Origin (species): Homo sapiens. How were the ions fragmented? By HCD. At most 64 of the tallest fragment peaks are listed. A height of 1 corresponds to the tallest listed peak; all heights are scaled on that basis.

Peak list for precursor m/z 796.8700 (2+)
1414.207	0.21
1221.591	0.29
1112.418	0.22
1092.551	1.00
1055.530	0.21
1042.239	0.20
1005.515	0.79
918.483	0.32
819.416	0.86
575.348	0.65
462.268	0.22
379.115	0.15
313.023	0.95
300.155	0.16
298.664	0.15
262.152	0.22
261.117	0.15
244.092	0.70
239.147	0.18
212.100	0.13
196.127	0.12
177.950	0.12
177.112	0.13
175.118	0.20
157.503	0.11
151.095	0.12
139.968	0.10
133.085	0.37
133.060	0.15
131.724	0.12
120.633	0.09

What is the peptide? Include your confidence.
GADQESSVEDLSLSR, almost certain, 99%

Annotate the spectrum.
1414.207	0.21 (?)
1221.591	0.29 (y11)
1112.418	0.22 (?)
1092.551	1.00 (y10)
1055.530	0.21 (?)
1042.239	0.20 (?)
1005.515	0.79 (y9)
918.483	0.32 (y8)
819.416	0.86 (y7)
575.348	0.65 (y5)
462.268	0.22 (y4)
379.115	0.15 (?)
313.023	0.95 (?)
300.155	0.16 (?)
298.664	0.15 (?)
262.152	0.22 (y2)
261.117	0.15 (?)
244.092	0.70 (b3)
239.147	0.18 (?)
212.100	0.13 (?)
196.127	0.12 (?)
177.950	0.12 (?)
177.112	0.13 (?)
175.118	0.20 (y1)
157.503	0.11 (?)
151.095	0.12 (?)
139.968	0.10 (?)
133.085	0.37 (?)
133.060	0.15 (?)
131.724	0.12 (?)
120.633	0.09 (?)

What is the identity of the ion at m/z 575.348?
The annotation at m/z 575.348 is y5, which stands for the last 5 residues (LSLSR), charge 1+.